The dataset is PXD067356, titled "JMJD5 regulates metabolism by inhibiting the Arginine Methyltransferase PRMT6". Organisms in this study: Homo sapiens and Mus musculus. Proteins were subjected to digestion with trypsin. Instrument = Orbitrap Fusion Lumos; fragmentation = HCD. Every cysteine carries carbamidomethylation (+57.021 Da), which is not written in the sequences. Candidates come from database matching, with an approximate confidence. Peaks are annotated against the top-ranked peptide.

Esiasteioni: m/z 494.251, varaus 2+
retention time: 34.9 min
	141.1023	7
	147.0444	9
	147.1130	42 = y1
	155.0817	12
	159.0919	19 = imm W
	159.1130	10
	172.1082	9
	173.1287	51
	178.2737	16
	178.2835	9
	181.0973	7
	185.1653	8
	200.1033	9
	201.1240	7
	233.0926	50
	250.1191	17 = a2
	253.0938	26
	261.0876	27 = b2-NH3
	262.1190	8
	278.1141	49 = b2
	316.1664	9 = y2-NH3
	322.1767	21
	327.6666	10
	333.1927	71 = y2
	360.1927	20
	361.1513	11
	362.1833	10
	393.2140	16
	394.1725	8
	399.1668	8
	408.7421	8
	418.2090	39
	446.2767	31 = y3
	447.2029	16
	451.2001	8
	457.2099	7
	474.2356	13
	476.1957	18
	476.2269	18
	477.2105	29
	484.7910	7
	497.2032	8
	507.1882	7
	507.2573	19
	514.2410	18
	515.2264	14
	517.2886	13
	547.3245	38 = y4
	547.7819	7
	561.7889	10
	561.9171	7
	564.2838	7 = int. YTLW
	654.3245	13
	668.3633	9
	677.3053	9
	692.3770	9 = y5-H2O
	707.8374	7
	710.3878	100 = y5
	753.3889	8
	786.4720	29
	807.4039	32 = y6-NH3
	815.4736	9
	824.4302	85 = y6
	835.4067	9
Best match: YNYTLWK
How sure: 0.99
Lower-ranked matches: none
Molecular formula: C49H66N10O12
Theoretical neutral mass: 986.4862 Da
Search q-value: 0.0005
Protein's organism: Homo sapiens